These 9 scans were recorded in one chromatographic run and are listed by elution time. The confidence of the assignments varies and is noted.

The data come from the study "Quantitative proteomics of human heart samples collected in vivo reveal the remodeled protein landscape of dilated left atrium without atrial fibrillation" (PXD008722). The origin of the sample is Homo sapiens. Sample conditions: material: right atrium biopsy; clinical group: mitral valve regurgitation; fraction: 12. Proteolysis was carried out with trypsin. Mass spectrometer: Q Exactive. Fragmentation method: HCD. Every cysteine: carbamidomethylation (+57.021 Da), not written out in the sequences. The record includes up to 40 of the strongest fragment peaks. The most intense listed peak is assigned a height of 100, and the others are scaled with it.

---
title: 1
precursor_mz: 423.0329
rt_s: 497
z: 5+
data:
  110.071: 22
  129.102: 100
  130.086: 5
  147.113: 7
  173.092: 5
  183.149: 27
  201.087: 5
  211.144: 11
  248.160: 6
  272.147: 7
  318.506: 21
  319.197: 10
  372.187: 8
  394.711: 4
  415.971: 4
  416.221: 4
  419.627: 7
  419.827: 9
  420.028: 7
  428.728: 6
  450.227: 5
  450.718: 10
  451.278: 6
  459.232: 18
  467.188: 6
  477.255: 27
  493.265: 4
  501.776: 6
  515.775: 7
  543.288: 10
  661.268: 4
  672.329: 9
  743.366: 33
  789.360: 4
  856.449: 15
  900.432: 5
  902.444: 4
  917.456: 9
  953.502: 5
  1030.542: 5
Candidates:
#1 KKGHHEAEIKPLAQ[Deamidated]SHATK 50%
#2 KKGHHEAELKPLAQ[Deamidated]SHATK 50%
Fragment ions, taking the likeliest candidate: 129.102 -> b2²⁺; 743.366 -> y7; 477.255 -> y9²⁺; 183.149 -> internal-PL-CO; 110.071 -> H immonium; 318.506 -> y9³⁺; 459.232 -> b8²⁺; 856.449 -> y8; 211.144 -> internal-PL; 450.718 -> b8-NH3²⁺; 543.288 -> y5; 319.197 -> y3; 917.456 -> b8; 419.827 -> precursor-NH3⁵⁺ 13C; 672.329 -> y6; 372.187 -> y7²⁺; 515.775 -> b9²⁺; 272.147 -> y5²⁺; 147.113 -> y1; 420.028 -> precursor-NH3⁵⁺ 13C2; 419.627 -> precursor-NH3⁵⁺; 248.160 -> y2; 428.728 -> y8²⁺; 467.188 -> internal-HEAE; 451.278 -> b4; 900.432 -> b8-NH3; 1030.542 -> b9; 450.227 -> b8-H2O²⁺; 130.086 -> y1-NH3; 201.087 -> internal-EA; 953.502 -> y9; 173.092 -> internal-AT; 394.711 -> b7²⁺

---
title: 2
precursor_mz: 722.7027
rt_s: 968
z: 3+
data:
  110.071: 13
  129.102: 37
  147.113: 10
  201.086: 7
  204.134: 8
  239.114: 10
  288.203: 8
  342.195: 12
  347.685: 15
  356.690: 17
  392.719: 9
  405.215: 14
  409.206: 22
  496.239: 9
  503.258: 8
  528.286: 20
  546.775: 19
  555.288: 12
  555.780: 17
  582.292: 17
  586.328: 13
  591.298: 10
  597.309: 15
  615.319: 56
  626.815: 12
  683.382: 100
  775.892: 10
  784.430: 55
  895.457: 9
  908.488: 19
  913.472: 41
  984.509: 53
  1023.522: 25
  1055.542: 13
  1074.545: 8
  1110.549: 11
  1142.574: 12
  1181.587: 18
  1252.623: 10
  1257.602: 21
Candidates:
#1 TRAAQSPPVDSAAETPPREGK selected as M+1 99%
Calculated mass: 2164.0873 Da
Share of listed intensity explained: 94%
Species: Homo sapiens
Fragment ions: 683.382 -> y6; 615.319 -> b6; 784.430 -> y7; 984.509 -> y9; 913.472 -> y8; 129.102 -> y1-H2O; 1023.522 -> b10; 409.206 -> internal-PPVD; 1257.602 -> y12; 528.286 -> b5; 546.775 -> b11-H2O²⁺; 908.488 -> b9; 1181.587 -> b12; 555.780 -> b11²⁺; 582.292 -> b12-H2O²⁺; 356.690 -> b7²⁺; 347.685 -> b7-H2O²⁺; 597.309 -> b6-H2O; 405.215 -> b8²⁺; 1055.542 -> y10; 586.328 -> y5; 342.195 -> y6²⁺; 626.815 -> b13²⁺; 1142.574 -> y11; 1110.549 -> b11; 775.892 -> y15²⁺; 591.298 -> b12²⁺; 1252.623 -> b13; 147.113 -> y1; 496.239 -> internal-PPVDS; 392.719 -> y7²⁺; 895.457 -> y8-H2O; 204.134 -> y2; 503.258 -> b10-H2O²⁺; 201.086 -> internal-AE

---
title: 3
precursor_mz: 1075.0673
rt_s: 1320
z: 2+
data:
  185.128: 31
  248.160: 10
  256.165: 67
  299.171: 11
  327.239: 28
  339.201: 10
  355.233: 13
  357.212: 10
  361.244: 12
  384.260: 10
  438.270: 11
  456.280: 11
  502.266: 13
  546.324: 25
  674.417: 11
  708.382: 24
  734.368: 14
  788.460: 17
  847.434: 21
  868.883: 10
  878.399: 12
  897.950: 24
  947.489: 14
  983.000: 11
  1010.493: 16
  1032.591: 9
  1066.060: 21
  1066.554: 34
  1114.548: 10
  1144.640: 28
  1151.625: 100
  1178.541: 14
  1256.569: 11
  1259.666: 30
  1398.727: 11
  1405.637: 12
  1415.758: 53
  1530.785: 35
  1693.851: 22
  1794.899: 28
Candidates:
#1 LAAVTYN[Deamidated]GVDNNKNKGQLTK 99%
Calculated mass: 2148.1175 Da
Share of listed intensity explained: 72%
Species: Homo sapiens
Fragment ions: 256.165 -> b3; 1415.758 -> y13; 1530.785 -> y14; 1066.554 -> precursor-NH3²⁺; 185.128 -> b2; 1259.666 -> y11; 327.239 -> a4; 1794.899 -> y16; 1144.640 -> y10; 546.324 -> y5; 708.382 -> y13²⁺; 897.950 -> y16²⁺; 1693.851 -> y15; 847.434 -> y15²⁺; 1066.060 -> precursor-H2O²⁺; 788.460 -> y7; 947.489 -> y17²⁺; 734.368 -> b7; 355.233 -> b4; 361.244 -> y3; 299.171 -> internal-GQL; 438.270 -> b5-H2O; 983.000 -> y18²⁺; 456.280 -> b5; 674.417 -> y6; 1398.727 -> y13-NH3; 248.160 -> y2

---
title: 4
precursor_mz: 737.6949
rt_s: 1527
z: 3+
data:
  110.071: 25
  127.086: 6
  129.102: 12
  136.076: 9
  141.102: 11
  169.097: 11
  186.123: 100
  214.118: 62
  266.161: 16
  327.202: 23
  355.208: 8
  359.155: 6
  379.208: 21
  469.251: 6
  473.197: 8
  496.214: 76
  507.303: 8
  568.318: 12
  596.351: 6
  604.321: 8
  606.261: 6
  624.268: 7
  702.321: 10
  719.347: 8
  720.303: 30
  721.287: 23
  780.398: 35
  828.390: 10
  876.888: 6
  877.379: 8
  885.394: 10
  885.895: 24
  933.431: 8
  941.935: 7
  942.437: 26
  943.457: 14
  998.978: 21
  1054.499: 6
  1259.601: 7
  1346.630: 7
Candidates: no reliable match

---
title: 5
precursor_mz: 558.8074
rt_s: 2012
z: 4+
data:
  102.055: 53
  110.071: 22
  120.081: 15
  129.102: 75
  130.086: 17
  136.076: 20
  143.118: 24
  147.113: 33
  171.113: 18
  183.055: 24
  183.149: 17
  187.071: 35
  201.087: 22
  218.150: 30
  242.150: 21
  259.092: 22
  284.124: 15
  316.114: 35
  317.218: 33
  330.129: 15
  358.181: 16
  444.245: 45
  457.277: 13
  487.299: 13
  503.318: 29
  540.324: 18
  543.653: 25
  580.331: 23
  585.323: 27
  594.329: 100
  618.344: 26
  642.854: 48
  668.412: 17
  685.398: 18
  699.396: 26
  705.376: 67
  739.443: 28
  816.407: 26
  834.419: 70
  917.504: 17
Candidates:
#1 VRAVNKYGIGEPLESDSVVAK selected as M+1 99%
Calculated mass: 2230.1957 Da
Share of listed intensity explained: 67%
Species: Homo sapiens
Fragment ions: 594.329 -> b11²⁺; 129.102 -> y1-H2O; 834.419 -> y8; 705.376 -> y7; 102.055 -> E immonium; 642.854 -> b12²⁺; 187.071 -> internal-GE; 147.113 -> y1; 317.218 -> y3; 218.150 -> y2; 503.318 -> y5; 585.323 -> b11-H2O²⁺; 699.396 -> b13²⁺; 618.344 -> y6; 816.407 -> y8-H2O; 143.118 -> internal-AV-CO; 136.076 -> Y immonium; 540.324 -> b5; 171.113 -> internal-AV; 130.086 -> y1-NH3; 120.081 -> b2-NH3²⁺; 284.124 -> internal-GEP

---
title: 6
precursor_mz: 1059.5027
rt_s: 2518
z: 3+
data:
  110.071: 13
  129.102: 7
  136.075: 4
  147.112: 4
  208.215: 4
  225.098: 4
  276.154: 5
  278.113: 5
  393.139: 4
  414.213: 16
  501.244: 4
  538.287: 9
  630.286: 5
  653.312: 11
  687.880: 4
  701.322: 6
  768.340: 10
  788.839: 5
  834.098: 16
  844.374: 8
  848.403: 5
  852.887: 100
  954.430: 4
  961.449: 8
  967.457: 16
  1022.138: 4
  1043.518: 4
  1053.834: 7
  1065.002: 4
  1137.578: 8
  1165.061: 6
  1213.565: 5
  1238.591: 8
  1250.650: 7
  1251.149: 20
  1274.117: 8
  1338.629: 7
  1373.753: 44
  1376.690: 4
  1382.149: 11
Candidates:
#1 LYHSEAFTVNFGDTEEAKKQIN[Deamidated]DYVEK 85%
Calculated mass: 3175.4986 Da
Share of listed intensity explained: 40%
Species: Homo sapiens
Fragment ions: 967.457 -> y25³⁺; 414.213 -> b3; 110.071 -> H immonium; 1382.149 -> y24²⁺; 653.312 -> y5; 768.340 -> y6; 538.287 -> y4; 1274.117 -> y22²⁺; 1238.591 -> y21²⁺; 1137.578 -> y9; 1053.834 -> precursor-NH3³⁺; 129.102 -> y1-H2O; 1338.629 -> y23²⁺; 701.322 -> b6; 1165.061 -> y20²⁺; 276.154 -> y2; 630.286 -> b5; 501.244 -> b4; 1065.002 -> y18²⁺; 136.075 -> Y immonium; 147.112 -> y1

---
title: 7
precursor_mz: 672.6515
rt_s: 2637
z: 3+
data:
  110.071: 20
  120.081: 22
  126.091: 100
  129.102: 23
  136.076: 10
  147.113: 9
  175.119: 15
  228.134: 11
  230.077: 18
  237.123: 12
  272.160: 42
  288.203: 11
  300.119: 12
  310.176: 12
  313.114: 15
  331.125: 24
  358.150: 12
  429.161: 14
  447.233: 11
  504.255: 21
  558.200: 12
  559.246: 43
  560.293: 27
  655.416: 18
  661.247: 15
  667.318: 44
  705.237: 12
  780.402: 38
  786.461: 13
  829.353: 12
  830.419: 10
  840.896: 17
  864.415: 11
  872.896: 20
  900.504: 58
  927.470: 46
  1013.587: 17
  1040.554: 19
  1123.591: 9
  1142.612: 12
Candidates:
#1 TK[Acetyl]PSDEEM[Oxidation]LFIYGHYK 55%
#2 [Acetyl]-TKPSDEEM[Oxidation]LFIYGHYK 30%
Species: Homo sapiens
Fragment ions, taking the likeliest candidate: 126.091 -> K(ac)-NH3 immonium; 927.470 -> y7; 667.318 -> y5; 272.160 -> b2; 780.402 -> y6; 129.102 -> y1-H2O; 120.081 -> F immonium; 504.255 -> y4; 110.071 -> H immonium; 872.896 -> y14²⁺; 1040.554 -> y8; 840.896 -> y14-CH4SO²⁺; 429.161 -> internal-PSDE; 829.353 -> b7; 705.237 -> internal-PSDEEM[Oxidation]; 358.150 -> internal-YGH; 558.200 -> internal-PSDEE; 310.176 -> y2; 300.119 -> internal-PSD; 447.233 -> y3; 136.076 -> Y immonium; 147.113 -> y1; 1123.591 -> y9-CH4SO

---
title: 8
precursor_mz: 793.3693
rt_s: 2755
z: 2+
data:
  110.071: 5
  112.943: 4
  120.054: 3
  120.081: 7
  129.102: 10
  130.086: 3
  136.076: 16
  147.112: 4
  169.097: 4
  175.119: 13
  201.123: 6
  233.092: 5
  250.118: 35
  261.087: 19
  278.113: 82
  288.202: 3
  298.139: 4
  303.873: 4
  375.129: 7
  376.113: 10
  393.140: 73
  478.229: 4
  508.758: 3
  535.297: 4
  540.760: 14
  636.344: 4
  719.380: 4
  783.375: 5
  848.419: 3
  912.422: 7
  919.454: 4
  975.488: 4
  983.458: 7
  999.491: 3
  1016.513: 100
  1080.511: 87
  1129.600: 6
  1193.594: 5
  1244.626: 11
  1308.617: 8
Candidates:
#1 NYDIPAEM[Oxidation]TGLW[Trp->Kynurenin]R 85%
Calculated mass: 1584.7242 Da
Share of listed intensity explained: 89%
Species: Homo sapiens
Fragment ions: 1016.513 -> y9-CH4SO; 1080.511 -> y9; 278.113 -> b2; 393.140 -> b3; 250.118 -> a2; 261.087 -> b2-NH3; 136.076 -> Y immonium; 540.760 -> y9²⁺; 175.119 -> y1; 1244.626 -> y11-CH4SO; 376.113 -> b3-NH3; 1308.617 -> y11; 912.422 -> y7; 375.129 -> b3-H2O; 983.458 -> y8; 1129.600 -> y10-CH4SO; 783.375 -> y6; 1193.594 -> y10; 919.454 -> y8-CH4SO; 535.297 -> y4; 169.097 -> internal-PA; 719.380 -> y6-CH4SO; 636.344 -> y5; 298.139 -> internal-PAE; 508.758 -> y9-CH4SO²⁺; 848.419 -> y7-CH4SO

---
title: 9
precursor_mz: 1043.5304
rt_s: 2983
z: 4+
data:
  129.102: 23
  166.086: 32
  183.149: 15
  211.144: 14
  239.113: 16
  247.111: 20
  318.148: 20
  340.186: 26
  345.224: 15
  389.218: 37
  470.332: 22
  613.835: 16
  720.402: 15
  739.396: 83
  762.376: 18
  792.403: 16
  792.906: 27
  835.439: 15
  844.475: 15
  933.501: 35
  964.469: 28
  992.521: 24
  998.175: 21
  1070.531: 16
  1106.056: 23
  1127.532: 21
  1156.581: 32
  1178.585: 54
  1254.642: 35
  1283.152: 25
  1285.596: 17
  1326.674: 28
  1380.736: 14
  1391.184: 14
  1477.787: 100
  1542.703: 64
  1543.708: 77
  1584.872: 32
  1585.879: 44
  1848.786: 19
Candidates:
#1 VM[Oxidation]AVNKYGIGEPLESGPVTACNPYKPPGPPSTPEVSAITK selected as M+2 90%
Calculated mass: 4168.0861 Da
Share of listed intensity explained: 57%
Species: Homo sapiens
Fragment ions: 1477.787 -> y15; 739.396 -> y15²⁺; 1178.585 -> b11; 389.218 -> internal-PYK; 1254.642 -> y24²⁺; 933.501 -> y18²⁺; 1156.581 -> y22²⁺; 1326.674 -> y26²⁺; 340.186 -> internal-EPL; 1283.152 -> y25²⁺; 992.521 -> b9; 1106.056 -> y21²⁺; 129.102 -> y1-H2O; 247.111 -> b2; 318.148 -> b3; 1070.531 -> y20²⁺; 613.835 -> y12²⁺; 844.475 -> y8; 183.149 -> internal-PL-CO; 211.144 -> internal-PL; 1391.184 -> y27²⁺; 1380.736 -> y14